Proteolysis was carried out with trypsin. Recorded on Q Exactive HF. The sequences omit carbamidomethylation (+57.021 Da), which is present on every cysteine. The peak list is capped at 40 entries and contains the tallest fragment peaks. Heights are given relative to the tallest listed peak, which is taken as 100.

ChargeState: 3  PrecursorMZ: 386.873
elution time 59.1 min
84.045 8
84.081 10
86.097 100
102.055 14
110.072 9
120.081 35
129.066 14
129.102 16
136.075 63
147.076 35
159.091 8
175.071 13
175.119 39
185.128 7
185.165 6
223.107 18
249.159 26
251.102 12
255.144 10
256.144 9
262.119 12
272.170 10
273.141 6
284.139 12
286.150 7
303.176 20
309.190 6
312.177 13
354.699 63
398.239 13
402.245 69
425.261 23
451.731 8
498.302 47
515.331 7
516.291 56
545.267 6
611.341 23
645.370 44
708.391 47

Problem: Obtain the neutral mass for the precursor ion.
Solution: By the relation M = (m/z − 1.00728) × 3, M is 1157.597 Da.

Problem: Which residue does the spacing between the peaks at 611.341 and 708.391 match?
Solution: The gap amounts to 97.050; the matching residue is proline (P) at residue mass 97.053.

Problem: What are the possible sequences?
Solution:
- SSYLPWLHR	0.99

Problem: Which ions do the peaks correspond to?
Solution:
| m/z | ion |
|---|---|
| 86.097 | imm. L/I |
| 110.072 | imm. H |
| 136.075 | imm. Y |
| 147.076 | a2 |
| 159.091 | imm. W |
| 175.071 | b2 |
| 175.119 | y1 |
| 223.107 | internal SY-CO |
| 251.102 | internal SY |
| 256.144 | internal PW-CO |
| 284.139 | internal PW |
| 312.177 | y2 |
| 354.699 | y5++ |
| 425.261 | y3 |
| 611.341 | y4 |
| 708.391 | y5 |
Probable second peptide in the scan: IRIDFIVQR (3+), giving y2 303.176, y3 402.245, b4 498.302, y4 515.331, b5 645.370